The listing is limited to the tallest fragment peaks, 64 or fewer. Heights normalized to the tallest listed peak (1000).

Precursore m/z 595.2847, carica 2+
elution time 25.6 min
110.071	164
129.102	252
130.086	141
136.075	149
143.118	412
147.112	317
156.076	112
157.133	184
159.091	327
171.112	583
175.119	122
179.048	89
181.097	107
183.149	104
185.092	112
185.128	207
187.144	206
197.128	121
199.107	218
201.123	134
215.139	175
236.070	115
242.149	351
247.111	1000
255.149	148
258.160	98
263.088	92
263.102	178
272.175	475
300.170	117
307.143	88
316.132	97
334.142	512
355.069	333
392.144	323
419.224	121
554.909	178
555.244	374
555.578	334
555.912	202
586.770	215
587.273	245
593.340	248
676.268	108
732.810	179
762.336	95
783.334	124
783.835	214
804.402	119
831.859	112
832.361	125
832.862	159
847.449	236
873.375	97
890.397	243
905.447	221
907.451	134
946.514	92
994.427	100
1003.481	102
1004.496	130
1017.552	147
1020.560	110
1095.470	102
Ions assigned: 147.112: y1, 762.336: y6, 890.397: y7, 1003.481: y8, 300.170: b2, 129.102: y1-18, 130.086: y1-17, 873.375: y7-17, 272.175: a2, 586.770: prec-17^2, 110.071: H immonium, 159.091: W immonium, 587.273: prec-17^2 M+1
Possible peptides:
- WLQEHFSDK | 0.99
Modifications: none
Chemical formula: C55H76N14O16
Mass error: -1.3 ppm
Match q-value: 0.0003
Protein: Ribosomal RNA large subunit methyltransferase E (rlmE, P0C0R8)
Position in protein: 13-21
Measured neutral mass: 1188.555 Da
Stretches of unproven order: E4-D8

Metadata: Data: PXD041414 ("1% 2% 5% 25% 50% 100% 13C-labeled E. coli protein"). Derived from Escherichia coli. Digestion was done with trypsin. Instrument: Orbitrap Fusion (fragmentation by HCD).